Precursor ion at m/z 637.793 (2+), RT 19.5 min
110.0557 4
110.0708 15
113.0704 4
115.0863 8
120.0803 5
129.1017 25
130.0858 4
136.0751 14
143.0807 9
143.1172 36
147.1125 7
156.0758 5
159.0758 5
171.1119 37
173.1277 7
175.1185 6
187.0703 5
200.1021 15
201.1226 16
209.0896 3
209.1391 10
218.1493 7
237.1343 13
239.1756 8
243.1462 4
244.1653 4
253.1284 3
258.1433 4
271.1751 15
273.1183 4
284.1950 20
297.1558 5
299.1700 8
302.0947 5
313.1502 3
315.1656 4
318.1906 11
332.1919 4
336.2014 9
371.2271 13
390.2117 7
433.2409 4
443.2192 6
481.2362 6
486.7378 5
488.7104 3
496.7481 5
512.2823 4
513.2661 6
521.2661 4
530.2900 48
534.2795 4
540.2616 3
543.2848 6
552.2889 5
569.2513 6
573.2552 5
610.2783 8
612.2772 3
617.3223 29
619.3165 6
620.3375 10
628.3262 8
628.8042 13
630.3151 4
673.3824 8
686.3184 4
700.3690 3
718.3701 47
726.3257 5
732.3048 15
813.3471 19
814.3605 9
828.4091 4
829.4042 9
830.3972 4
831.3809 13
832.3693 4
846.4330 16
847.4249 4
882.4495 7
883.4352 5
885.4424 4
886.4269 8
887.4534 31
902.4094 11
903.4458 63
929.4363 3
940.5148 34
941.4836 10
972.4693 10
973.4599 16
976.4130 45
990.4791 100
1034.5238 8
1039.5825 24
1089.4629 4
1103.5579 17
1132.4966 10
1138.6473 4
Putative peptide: AAGVYSNMGNYK
Assignment confidence: good, 90%
PTMs: none | Formula: C55H83N15O18S | Matched intensity: 17% | Bond coverage: 8 of 11 | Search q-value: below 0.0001 | Protein's organism: Homo sapiens | Precursor neutral mass: 1273.571 Da | Termini: one end was not made by the enzyme | Stretches of unproven order: G9-Y11
Interpreted peaks: 976.4130 = y8, 129.1017 = y1-H2O, 813.3471 = y7, 271.1751 = a4, 200.1021 = b3, 136.0751 = imm. Y, 1132.4966 = y10, 143.0807 = b2, 299.1700 = b4, 115.0863 = a2, 147.1125 = y1, 481.2362 = y4, 726.3257 = y6, 130.0858 = y1-NH3, 488.7104 = y8²⁺, 612.2772 = y5

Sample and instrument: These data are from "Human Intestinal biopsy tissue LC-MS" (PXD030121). Derived from Homo sapiens. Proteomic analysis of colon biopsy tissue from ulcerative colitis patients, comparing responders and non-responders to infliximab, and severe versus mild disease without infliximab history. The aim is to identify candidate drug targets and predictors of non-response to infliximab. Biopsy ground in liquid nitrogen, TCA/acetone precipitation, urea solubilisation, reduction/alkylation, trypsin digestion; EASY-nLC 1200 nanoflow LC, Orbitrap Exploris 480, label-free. Sample details: material: colon biopsy tissue; clinical group: severe ulcerative colitis; treatment: none (no infliximab history). Digestion was done with trypsin. Fragment spectra were generated by HCD and measured on Orbitrap Exploris 480.